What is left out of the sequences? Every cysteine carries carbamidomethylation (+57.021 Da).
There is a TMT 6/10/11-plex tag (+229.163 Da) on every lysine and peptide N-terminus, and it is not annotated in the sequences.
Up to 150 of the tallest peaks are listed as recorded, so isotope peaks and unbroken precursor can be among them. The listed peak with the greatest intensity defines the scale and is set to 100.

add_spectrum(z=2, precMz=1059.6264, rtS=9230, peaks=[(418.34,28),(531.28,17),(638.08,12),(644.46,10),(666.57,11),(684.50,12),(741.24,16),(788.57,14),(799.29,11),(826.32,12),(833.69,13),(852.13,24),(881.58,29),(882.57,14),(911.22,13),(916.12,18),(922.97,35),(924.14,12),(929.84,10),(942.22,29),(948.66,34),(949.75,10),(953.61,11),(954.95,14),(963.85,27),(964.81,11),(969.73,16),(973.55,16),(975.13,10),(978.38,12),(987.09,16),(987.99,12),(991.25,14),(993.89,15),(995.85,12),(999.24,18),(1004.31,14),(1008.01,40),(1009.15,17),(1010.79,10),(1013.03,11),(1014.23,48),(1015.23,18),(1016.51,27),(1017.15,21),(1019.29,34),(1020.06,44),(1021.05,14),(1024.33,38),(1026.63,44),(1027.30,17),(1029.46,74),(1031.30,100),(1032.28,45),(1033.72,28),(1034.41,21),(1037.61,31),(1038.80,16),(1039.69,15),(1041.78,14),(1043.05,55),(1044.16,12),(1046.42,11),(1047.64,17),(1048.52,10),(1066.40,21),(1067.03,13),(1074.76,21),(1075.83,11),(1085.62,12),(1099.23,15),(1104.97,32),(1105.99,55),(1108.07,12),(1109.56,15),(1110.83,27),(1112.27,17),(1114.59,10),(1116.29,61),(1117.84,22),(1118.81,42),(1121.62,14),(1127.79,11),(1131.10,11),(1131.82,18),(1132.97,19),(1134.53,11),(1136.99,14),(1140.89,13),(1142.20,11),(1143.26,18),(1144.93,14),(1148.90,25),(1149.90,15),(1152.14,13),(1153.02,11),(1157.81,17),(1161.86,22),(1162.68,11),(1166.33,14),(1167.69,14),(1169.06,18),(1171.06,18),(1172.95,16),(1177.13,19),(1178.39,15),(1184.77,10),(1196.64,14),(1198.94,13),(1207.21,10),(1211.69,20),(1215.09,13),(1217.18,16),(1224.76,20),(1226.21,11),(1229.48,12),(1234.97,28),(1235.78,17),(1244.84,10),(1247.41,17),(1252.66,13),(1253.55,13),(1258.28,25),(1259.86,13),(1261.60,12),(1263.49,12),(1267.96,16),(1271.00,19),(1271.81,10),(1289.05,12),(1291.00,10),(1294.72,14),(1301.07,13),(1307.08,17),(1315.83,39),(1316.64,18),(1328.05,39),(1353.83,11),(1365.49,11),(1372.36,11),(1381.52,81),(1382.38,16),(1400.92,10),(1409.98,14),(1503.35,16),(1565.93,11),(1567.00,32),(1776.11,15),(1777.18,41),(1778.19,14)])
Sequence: IPIPLMDYILNVMK - 0.90
Chemical formula: C94[13C]8H170N18[15N]2O23S2; Precursor mass error: -0.7 ppm; Intensity explained: 2%; Backbone bonds with an ion: 5 of 13
Identified fragments:
* 1224.76 = y8
* 1776.11 = y13
* 1109.56 = y7
* 833.69 = y5
* 1565.93 = y11

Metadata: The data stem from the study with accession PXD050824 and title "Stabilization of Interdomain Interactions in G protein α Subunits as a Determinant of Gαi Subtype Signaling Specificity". The sample analysed here came from Homo sapiens. Proteolytic enzyme: trypsin. For these measurements the instrument was Orbitrap Fusion and fragmentation was done by CID. MS2 resolution: low (0.5 m/z tolerance).